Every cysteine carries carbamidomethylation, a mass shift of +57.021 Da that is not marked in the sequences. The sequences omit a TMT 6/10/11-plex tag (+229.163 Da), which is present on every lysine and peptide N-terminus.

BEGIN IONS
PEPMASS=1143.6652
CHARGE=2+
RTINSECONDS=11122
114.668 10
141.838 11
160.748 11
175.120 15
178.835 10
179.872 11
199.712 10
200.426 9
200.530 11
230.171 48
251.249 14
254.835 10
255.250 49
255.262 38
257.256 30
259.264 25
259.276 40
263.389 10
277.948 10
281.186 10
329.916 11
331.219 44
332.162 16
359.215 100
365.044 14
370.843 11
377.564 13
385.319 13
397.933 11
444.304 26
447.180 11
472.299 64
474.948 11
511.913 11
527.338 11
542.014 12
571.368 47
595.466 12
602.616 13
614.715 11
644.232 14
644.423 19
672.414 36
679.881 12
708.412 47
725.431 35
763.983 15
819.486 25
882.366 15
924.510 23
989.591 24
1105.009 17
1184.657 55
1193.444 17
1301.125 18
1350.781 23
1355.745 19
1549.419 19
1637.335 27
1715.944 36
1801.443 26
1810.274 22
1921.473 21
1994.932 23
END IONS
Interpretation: EIVTFLGIPYAQPPVGSLR
Reliability: 99%
Modified residues: only the fixed ones
Chemical formula: C105[13C]4H173N24[15N]O28
Theoretical neutral mass: 2285.2986 Da
Backbone bonds with an ion: 9 of 18
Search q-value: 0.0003
Fragment annotation: 359.22 (b1), 472.30 (b2), 1184.66 (y11), 230.17 (whole tag), 708.41 (y7-NH3), 571.37 (b3), 331.22 (a1), 672.41 (b4), 1715.94 (y16), 725.43 (y7), 444.30 (a2), 819.49 (b5), 989.59 (b7), 644.42 (a4), 332.16 (int. PYA), 175.12 (y1)

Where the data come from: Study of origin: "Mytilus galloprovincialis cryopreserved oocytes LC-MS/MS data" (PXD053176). Sample from Mytilus galloprovincialis. Sample conditions: material: oocytes; multiplexed conditions: seawater control, DMSO 1.5 M, ethylene glycol 1.5 M, each cryoprotectant with flash freezing or monitored slow freezing; fraction: 8. Digestion was done with trypsin. Mass spectrometer: LTQ Orbitrap Elite.